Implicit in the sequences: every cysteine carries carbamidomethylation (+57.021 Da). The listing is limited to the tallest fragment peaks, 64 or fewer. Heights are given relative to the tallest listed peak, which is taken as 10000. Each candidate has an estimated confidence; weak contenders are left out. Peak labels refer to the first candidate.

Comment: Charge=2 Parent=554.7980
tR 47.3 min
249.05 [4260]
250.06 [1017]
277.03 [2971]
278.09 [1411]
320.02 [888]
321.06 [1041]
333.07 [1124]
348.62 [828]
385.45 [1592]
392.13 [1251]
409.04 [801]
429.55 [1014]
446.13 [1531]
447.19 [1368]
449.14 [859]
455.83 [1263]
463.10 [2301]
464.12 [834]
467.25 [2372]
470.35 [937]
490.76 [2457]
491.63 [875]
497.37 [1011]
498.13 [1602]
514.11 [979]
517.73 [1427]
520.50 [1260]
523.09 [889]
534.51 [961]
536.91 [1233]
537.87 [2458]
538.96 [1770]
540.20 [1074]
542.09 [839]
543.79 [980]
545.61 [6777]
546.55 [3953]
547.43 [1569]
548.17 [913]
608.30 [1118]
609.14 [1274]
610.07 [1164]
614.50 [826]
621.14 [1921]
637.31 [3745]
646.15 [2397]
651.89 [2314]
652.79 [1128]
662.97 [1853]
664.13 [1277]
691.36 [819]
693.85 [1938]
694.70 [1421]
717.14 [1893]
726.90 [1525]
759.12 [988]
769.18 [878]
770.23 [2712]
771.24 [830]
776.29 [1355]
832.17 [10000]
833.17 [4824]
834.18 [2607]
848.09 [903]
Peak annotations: 333.07 y3 +EGK | 446.13 y4 +L | 646.15 y6 +SL | 717.14 y7 +A | 832.17 y8 +D | 277.03 b2 +LY | 392.13 b3 +D | 463.10 b4 +A | 776.29 b7 +SLL | 249.05 a2 | 545.61 prec-H2O++ | 464.12 b4 isotope | 833.17 y8 isotope
Suggested sequence: LYDASLLEGK
Match confidence: 99%
PTMs: none; Elemental formula: C50H81N11O17

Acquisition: The sample was digested using trypsin. Fragmented using CID. Fragment m/z values are accurate only to about 0.5.